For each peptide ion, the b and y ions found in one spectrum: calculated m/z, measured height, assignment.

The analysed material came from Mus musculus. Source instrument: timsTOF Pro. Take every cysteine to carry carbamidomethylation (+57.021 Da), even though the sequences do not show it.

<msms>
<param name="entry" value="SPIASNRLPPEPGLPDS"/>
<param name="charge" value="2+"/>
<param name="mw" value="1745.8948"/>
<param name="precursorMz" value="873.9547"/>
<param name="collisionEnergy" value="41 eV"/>
<mz_values>298.176 318.130 585.288 726.389 811.383 839.473 908.436 936.526</mz_values>
<intensity_values>35 30 100 5 14 38 59 28</intensity_values>
<label>"b3" "y3" "y6" "b7" "y8" "b8" "y9" "b9"</label>
</msms>

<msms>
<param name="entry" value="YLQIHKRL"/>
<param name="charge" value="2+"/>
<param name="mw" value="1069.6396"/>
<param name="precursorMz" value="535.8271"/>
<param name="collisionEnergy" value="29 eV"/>
<mz_values>405.213 416.298 553.357 655.356 666.441 794.500 907.584</mz_values>
<intensity_values>45 58 83 76 100 63 12</intensity_values>
<label>"b3" "y3" "y4" "b5" "y5" "y6" "y7"</label>
</msms>

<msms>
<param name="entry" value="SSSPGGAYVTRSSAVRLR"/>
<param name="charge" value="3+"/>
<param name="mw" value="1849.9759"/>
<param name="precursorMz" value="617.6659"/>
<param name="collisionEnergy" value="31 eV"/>
<mz_values>359.156 416.178 444.304 523.315 532.262 543.373 544.236 572.849 614.410 619.294 654.381 689.899 701.442 707.299 718.410 746.921 782.397 788.474 795.447 838.939 838.963 882.479</mz_values>
<intensity_values>7 6 7 12 9 4 8 12 5 6 23 12 6 6 20 27 9 24 100 9 18 9</intensity_values>
<label>"b4" "b5" "y3" "y9++" "b11++" "y4" "b7" "y10++" "y5" "b13++" "y11++" "y12++" "y6" "b8" "y13++" "y14++" "b16++" "y7" "y15++" "b17++" "y16++" "y17++"</label>
</msms>

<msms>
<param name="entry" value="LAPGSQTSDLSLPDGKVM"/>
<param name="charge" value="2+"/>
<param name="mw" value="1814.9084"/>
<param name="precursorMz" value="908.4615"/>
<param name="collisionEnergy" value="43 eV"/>
<mz_values>377.222 434.243 549.270 554.293 646.323 742.373 759.407 846.439 959.523 970.484 1074.550</mz_values>
<intensity_values>36 19 29 33 100 41 39 58 6 23 74</intensity_values>
<label>"y3" "y4" "y5" "b6" "y6" "b8" "y7" "y8" "y9" "b10" "y10"</label>
</msms>

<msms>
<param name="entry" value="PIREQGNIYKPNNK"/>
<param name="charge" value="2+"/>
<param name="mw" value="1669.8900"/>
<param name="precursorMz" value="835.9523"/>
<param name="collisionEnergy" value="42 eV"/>
<mz_values>472.251 496.288 600.346 763.410 795.411 908.495 1071.558</mz_values>
<intensity_values>100 62 44 33 8 65 28</intensity_values>
<label>"y4" "b4" "y5" "y6" "b7" "b8" "b9"</label>
</msms>

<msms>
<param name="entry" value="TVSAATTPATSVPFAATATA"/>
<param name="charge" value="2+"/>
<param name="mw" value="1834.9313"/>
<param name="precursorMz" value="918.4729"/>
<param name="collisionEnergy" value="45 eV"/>
<mz_values>359.193 363.187 430.230 505.262 531.277 632.325 749.383 1036.531 1087.563</mz_values>
<intensity_values>100 34 21 80 82 43 60 44 22</intensity_values>
<label>"b4" "y4" "b5" "y6" "b6" "b7" "y8" "y11" "b12"</label>
</msms>

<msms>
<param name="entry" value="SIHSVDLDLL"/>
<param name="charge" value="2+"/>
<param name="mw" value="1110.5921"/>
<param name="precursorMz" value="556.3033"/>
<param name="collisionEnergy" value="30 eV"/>
<mz_values>338.182 425.214 524.283 639.310 752.394 867.421 980.505</mz_values>
<intensity_values>81 85 49 100 89 87 68</intensity_values>
<label>"b3" "b4" "b5" "b6" "b7" "b8" "b9"</label>
</msms>

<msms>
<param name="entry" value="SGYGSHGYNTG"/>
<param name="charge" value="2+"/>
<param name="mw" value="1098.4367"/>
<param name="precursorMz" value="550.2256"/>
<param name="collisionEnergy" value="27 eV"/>
<mz_values>308.124 365.146 452.178 589.237 646.258 648.274 735.306 792.327 809.321 923.364 955.390 1012.412 1024.412</mz_values>
<intensity_values>99 34 83 64 20 16 34 91 80 100 82 30 16</intensity_values>
<label>"b3" "b4" "b5" "b6" "b7" "y6" "y7" "y8" "b8" "b9" "y9" "y10" "b10"</label>
</msms>

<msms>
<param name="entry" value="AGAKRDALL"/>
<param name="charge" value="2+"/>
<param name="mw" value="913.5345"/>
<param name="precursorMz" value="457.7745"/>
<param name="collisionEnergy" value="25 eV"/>
<mz_values>316.223 328.198 484.299 587.351 599.326 670.363 715.446 783.447 786.483 843.505</mz_values>
<intensity_values>77 81 17 70 95 84 46 74 49 100</intensity_values>
<label>"y3" "b4" "b5" "y5" "b6" "b7" "y6" "b8" "y7" "y8"</label>
</msms>

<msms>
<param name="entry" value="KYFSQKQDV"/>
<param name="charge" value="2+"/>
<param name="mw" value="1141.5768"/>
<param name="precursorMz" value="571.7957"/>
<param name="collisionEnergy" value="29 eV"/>
<mz_values>439.234 489.267 617.325 654.325 704.357 782.420 851.426 910.478 1014.489 1025.505</mz_values>
<intensity_values>100 76 57 76 64 25 93 25 51 62</intensity_values>
<label>"b3" "y4" "y5" "b5" "y6" "b6" "y7" "b7" "y8" "b8"</label>
</msms>

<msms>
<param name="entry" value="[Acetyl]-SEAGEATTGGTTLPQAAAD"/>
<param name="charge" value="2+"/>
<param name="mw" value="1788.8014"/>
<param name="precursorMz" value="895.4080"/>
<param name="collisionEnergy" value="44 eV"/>
<mz_values>330.130 387.151 516.194 572.267 587.231 685.352 688.278 786.399 903.369 944.468 1004.417 1102.537</mz_values>
<intensity_values>35 32 36 100 41 10 67 23 23 13 13 11</intensity_values>
<label>"b3" "b4" "b5" "y6" "b6" "y7" "b7" "y8" "b10" "y10" "b11" "y12"</label>
</msms>

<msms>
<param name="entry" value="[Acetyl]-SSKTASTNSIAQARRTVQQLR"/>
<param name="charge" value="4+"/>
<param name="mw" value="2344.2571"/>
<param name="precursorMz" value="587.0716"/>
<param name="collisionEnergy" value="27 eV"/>
<mz_values>345.177 446.225 453.712 517.262 544.320 604.294 663.889 744.436 906.416 950.527</mz_values>
<intensity_values>94 92 98 78 80 75 75 100 52 41</intensity_values>
<label>"b3" "b4" "b9++" "b5" "y4" "b6" "y11++" "y6" "b9" "y17++"</label>
</msms>

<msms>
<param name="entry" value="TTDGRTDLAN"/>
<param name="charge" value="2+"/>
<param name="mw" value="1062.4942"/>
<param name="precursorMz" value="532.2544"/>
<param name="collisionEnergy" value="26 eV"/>
<mz_values>317.182 531.252 533.257 689.358 746.379 747.327 860.411 861.406 931.448 962.454</mz_values>
<intensity_values>55 51 12 29 22 89 91 100 97 14</intensity_values>
<label>"y3" "b5" "y5" "y6" "y7" "b7" "b8" "y8" "b9" "y9"</label>
</msms>